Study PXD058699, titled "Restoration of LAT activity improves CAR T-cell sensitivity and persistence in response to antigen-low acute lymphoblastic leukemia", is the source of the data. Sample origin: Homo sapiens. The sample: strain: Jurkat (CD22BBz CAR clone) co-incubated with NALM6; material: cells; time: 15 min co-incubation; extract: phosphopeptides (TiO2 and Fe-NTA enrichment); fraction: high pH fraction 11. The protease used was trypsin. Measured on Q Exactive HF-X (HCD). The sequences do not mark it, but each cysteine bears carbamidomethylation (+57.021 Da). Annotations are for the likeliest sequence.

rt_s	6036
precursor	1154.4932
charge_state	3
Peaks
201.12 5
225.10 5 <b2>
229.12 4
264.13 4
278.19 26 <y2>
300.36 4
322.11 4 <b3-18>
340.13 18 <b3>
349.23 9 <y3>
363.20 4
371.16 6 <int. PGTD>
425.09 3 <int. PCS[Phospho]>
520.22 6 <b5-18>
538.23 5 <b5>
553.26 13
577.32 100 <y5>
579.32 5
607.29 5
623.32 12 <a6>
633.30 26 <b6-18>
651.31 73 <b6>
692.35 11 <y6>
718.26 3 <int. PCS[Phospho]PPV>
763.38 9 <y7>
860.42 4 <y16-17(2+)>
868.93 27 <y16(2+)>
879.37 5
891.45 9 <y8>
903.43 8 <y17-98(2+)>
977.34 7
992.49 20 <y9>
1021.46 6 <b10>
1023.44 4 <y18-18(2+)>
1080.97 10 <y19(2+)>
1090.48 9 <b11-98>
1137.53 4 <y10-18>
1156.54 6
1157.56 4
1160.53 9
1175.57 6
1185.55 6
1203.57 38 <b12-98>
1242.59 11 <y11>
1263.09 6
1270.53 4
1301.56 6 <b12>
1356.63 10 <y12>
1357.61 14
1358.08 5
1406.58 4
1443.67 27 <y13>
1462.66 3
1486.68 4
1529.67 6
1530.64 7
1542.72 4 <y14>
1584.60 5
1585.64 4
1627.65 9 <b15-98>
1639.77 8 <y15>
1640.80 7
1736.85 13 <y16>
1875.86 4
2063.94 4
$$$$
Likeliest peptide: HSDPTLPGTDS[Phospho]LPCS[Phospho]PPVSNSYTQADPMAPR[Label:13C(6)]
Assignment confidence: 0.95
Modifications: phosphorylation on S11, phosphorylation on S15 and a heavy SILAC label on R31
Calculated mass: 3460.4449 Da
Matched intensity: 77%
Bond coverage: 19 of 30
Source protein: Rho family-interacting cell polarization regulator 1 (RIPOR1, Q6ZS17)
Residues: 697-727
Species: Homo sapiens
Precursor neutral mass: 3460.458 Da